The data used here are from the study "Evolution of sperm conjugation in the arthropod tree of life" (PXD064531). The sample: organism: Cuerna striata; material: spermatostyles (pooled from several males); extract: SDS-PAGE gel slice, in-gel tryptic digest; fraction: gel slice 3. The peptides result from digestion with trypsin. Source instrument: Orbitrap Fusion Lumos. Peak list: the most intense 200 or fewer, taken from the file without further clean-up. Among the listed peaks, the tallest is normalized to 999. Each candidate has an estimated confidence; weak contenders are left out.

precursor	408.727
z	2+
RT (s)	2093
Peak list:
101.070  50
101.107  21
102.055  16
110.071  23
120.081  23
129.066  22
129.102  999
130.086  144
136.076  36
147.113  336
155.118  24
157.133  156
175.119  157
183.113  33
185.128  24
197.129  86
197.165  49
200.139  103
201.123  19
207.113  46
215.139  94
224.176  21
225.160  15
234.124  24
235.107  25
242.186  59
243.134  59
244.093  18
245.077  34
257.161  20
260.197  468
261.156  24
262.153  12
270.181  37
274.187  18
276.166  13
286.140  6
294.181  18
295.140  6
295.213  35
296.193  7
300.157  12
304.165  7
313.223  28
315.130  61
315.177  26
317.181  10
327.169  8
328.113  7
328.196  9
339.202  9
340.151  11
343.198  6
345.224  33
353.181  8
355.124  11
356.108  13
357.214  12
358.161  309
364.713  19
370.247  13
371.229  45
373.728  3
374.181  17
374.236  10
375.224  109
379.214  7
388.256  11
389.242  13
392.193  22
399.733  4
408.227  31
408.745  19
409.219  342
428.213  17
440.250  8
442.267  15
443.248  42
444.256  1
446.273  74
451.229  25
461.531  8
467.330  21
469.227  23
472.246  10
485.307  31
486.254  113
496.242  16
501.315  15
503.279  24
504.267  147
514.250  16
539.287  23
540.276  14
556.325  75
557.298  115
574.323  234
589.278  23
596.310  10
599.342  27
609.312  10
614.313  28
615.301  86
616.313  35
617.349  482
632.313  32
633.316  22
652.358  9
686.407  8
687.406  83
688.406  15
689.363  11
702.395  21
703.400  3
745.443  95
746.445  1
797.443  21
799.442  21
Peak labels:
147.113: y1
261.156: y2
374.236: y3
503.279: y4
574.323: y5
687.406: y6
243.134: b2
129.102: y1-H2O
130.086: y1-NH3
357.214: y3-NH3
486.254: y4-NH3
557.298: y5-NH3
102.055: a1
215.139: a2
428.213: AEIN internal
101.107: immonium K
688.406: y6 iso1
Best hit: EIAEINK [leaning, 80%]
Neutral mass: 815.439 Da